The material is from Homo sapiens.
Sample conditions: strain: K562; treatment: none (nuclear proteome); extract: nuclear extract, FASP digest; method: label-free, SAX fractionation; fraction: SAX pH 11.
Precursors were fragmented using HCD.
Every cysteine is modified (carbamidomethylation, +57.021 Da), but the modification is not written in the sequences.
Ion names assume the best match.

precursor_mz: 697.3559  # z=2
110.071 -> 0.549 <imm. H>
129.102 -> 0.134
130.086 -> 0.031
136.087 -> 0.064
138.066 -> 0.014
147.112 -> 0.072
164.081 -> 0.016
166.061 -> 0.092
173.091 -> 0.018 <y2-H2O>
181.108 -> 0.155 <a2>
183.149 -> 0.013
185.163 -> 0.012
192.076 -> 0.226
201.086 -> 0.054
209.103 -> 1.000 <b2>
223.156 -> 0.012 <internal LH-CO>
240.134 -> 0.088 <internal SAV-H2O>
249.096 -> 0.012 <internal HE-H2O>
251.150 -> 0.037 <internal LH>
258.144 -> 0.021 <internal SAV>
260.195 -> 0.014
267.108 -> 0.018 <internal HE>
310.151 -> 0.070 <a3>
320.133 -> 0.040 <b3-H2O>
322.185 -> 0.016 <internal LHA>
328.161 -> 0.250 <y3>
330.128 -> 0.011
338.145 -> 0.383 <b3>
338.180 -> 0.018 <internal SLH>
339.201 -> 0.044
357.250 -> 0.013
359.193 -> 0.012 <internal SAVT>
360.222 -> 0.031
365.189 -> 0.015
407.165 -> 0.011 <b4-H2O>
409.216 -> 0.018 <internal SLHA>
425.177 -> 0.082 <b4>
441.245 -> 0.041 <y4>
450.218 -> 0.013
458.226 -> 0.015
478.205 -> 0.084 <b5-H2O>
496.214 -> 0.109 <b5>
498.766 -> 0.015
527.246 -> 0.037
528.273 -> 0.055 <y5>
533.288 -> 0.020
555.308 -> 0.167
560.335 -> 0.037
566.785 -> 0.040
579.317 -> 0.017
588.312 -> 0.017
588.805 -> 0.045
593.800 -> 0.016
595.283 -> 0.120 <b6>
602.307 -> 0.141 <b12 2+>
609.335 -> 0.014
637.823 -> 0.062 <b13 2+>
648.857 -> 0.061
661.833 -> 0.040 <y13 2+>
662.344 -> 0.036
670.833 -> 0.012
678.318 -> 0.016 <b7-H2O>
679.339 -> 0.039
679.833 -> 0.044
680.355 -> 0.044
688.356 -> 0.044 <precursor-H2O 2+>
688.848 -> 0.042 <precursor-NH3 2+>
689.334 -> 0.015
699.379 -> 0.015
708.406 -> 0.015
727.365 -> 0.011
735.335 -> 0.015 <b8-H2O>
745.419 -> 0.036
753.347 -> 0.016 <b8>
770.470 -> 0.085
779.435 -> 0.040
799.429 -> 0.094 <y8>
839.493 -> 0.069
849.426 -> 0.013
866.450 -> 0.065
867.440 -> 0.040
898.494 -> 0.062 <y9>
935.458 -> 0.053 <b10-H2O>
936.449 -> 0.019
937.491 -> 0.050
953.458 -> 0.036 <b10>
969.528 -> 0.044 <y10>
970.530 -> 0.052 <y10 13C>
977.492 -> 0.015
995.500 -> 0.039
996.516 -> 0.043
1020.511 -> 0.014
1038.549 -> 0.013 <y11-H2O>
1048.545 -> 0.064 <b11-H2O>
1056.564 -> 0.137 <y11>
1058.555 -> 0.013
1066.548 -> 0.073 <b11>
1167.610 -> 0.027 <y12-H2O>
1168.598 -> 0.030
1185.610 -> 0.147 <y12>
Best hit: AHESAVTGLSLHAT [confident, 99%]
Modifications: none
Calculated monoisotopic mass: 1392.6997 Da
Precursor mass error: -1.8 ppm
From protein: Pre-mRNA-processing factor 19 (PRPF19, Q9UMS4)
Protein positions: 304-317